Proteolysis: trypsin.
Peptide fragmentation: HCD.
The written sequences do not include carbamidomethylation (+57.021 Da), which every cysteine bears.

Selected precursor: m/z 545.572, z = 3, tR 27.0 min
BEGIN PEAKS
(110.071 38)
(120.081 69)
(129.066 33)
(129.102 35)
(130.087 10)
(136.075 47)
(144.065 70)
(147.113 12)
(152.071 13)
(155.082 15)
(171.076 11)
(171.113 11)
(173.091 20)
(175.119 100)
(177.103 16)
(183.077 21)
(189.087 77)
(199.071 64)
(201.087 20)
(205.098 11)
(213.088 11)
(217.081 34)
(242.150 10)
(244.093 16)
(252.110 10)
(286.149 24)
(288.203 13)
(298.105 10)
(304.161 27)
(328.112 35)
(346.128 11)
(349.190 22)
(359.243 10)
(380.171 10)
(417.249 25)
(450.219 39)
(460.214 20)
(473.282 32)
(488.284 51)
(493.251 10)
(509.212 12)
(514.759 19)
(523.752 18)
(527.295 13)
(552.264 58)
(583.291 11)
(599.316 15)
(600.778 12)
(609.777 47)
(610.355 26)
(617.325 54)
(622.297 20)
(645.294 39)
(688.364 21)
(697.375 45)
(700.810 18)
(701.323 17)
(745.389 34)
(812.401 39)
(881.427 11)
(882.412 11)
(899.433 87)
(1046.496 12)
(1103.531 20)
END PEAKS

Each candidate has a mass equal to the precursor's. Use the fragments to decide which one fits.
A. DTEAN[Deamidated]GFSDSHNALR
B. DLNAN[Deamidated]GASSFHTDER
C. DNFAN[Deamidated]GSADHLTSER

The answer is A. Match counts for b and y ions: 17 for A, 2 for B and 2 for C.

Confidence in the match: near certain
Peak annotations: 175.119 is y1 +R | 288.203 is y2 +L | 359.243 is y3 +A | 473.282 is y4 +N | 697.375 is y6 +SH | 349.190 is y6^2 | 812.401 is y7 +D | 899.433 is y8 +S | 450.219 is y8^2 | 1046.496 is y9 +F | 523.752 is y9^2 | 1103.531 is y10 +G | 552.264 is y10^2 | 609.777 is y11^2 +N[Deamidated] | 645.294 is y12^2 +A | 217.081 is b2 +DT | 346.128 is b3 +E | 881.427 is y8-18 | 882.412 is y8-17 | 600.778 is y11-18^2 | 700.810 is y13-18^2 | 199.071 is b2-18 | 328.112 is b3-18 | 189.087 is a2 | 173.091 is int EA-28 | 177.103 is int GF-28 | 183.077 is int EA-18 | 201.087 is int EA | 205.098 is int GF | 244.093 is int AN[Deamidated]G | 252.110 is int HN | 110.071 is imm. H | 120.081 is imm. F